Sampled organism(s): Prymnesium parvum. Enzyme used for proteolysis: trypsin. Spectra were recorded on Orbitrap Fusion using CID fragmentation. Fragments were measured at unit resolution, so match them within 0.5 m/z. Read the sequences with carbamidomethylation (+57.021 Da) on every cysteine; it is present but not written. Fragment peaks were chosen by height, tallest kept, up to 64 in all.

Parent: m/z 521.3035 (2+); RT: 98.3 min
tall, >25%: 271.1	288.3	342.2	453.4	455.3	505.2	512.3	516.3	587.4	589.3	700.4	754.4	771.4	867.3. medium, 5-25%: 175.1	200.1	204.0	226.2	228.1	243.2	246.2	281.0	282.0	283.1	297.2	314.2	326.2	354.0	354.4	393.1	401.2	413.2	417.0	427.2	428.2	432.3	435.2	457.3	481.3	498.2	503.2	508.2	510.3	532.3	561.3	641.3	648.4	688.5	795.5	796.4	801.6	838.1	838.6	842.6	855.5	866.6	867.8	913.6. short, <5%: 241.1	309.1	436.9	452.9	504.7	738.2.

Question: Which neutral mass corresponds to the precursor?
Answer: From (m/z − 1.00728) × 2 we get 1040.592 Da.

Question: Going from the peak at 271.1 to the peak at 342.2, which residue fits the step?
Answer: Measured gap 71.1 versus residue mass 71.0: a match to alanine (A).

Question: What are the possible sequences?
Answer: GAAAALADLLR
ID confidence: 0.99
Also possible: nothing close

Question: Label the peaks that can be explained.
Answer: y1 (175.1); b3 (200.1); a4 (243.2); b4 (271.1); y2 (288.3); b5 (342.2); y3 (401.2); b6 (455.3); y9++ (457.3); y4-H2O or a7 (498.2); b7-H2O (508.2); p-H2O++ (512.3); y4 (516.3); y5 (587.4); b8 (641.3); y6 (700.4); b9 (754.4); y7 (771.4); y8 (842.6); y9 (913.6)

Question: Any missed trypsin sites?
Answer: Missed cleavages: none.

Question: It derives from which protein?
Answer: DAAF9 N-terminal domain-containing protein (AB1Y20_012631, A0AB34IJ00), residues 1037 to 1047.